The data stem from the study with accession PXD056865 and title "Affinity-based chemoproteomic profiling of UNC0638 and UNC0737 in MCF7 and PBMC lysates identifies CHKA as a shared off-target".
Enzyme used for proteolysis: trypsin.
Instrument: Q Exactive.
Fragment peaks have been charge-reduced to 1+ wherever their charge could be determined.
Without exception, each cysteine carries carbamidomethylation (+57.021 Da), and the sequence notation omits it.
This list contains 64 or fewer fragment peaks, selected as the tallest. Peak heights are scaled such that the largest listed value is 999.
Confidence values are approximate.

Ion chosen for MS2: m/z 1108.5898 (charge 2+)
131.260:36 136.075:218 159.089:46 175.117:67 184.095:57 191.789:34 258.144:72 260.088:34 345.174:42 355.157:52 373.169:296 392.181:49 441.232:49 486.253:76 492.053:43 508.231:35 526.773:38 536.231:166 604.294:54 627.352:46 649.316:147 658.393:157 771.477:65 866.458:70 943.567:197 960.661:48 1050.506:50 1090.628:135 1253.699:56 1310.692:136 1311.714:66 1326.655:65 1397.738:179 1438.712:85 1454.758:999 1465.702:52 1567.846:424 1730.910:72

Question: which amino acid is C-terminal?
Lysine (K)

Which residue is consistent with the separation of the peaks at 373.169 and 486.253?
Subtraction gives 113.084, which matches the residue mass of leucine or isoleucine (L/I) (113.084).

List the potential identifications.
1. IDSGLYLGSGYFTAIQNLRK (confidence 99%)

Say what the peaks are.
imm Y 136.075 | internal SGL 258.144 | internal DSG 260.088 | a4 345.174 | b4-H2O 355.157 | b4 373.169 | b5 486.253 | y10^2 627.352 | b6 649.316 | y5 658.393 | y6 771.477 | y8 943.567 | y9 1090.628 | y10 1253.699 | y12 1397.738 | y13 1454.758 | y14 1567.846 | y15 1730.910